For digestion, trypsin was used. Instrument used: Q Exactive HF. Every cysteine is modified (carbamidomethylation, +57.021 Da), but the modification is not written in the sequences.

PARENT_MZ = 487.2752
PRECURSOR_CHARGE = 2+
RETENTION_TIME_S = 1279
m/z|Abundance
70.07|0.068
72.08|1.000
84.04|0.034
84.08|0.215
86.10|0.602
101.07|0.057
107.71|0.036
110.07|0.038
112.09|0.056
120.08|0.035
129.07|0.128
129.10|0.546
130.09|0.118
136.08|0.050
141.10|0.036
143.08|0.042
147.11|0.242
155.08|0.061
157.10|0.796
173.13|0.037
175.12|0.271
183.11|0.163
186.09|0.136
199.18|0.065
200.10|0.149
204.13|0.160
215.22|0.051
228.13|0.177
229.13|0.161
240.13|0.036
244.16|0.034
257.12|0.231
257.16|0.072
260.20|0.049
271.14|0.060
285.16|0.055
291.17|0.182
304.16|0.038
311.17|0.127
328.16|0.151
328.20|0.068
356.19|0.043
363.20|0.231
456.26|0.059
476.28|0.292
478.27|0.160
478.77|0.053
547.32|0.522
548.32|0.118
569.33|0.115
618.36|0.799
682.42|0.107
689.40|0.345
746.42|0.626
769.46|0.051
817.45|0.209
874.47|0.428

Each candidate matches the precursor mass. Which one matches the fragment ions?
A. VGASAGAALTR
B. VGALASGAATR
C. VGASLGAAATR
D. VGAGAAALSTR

Candidate D, VGAGAAALSTR.

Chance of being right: 99%
Identified fragments: immonium V at 72.08 | immonium L/I at 86.10 | GA-CO internal at 101.07 | immonium R-NH3 at 112.09 | GA internal at 129.07 | a2 at 129.10 | AA internal at 143.08 | b2 at 157.10 | y1 at 175.12 | GAG internal at 186.09 | AGA internal at 200.10 | b3 at 228.13 | GAGA internal at 257.12 | AGAA internal at 271.14 | b4 at 285.16 | a5 at 328.20 | b5 at 356.19 | y3 at 363.20 | y4 at 476.28 | precursor-H2O²⁺ at 478.27 | y5 at 547.32 | y6 at 618.36 | y7 at 689.40 | y8 at 746.42 | y9 at 817.45 | y10 at 874.47